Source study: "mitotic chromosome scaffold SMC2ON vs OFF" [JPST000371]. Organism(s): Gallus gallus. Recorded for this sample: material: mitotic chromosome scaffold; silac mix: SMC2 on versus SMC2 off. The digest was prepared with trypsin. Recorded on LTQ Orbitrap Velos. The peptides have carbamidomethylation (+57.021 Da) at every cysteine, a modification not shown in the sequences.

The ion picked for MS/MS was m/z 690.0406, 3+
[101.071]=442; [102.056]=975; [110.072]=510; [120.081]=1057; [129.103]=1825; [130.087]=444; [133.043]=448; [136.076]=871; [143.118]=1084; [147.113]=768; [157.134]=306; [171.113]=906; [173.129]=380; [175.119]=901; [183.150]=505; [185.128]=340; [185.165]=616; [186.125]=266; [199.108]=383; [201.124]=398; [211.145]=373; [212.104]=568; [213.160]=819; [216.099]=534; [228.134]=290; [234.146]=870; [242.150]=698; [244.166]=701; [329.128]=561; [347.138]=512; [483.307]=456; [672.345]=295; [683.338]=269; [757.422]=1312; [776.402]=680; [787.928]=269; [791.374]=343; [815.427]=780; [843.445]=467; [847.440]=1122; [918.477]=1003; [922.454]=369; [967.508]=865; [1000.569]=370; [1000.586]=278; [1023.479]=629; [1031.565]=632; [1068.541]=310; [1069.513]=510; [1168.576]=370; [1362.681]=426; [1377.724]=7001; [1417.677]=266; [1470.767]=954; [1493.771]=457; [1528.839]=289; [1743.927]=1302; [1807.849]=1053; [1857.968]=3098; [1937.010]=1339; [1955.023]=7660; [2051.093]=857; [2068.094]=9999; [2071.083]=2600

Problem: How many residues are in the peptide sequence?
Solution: Length: 19 residues.

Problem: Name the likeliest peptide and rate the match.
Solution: LPNNTSRPSTPTINVLESK
P(correct): 99%

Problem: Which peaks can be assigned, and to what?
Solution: 2068.094 parent, 1955.023 y(18), 1857.968 y(17), 129.103 y(1)-H2O, 1937.010 y(18)-H2O, 1743.927 y(16), 102.056 imm. E, 234.146 y(2), 147.113 y(1), 183.150 a(2), 1493.771 b(14), 130.087 y(1)-NH3, 211.145 b(2), 1000.569 y(9), 1068.541 b(10), 1528.839 y(14)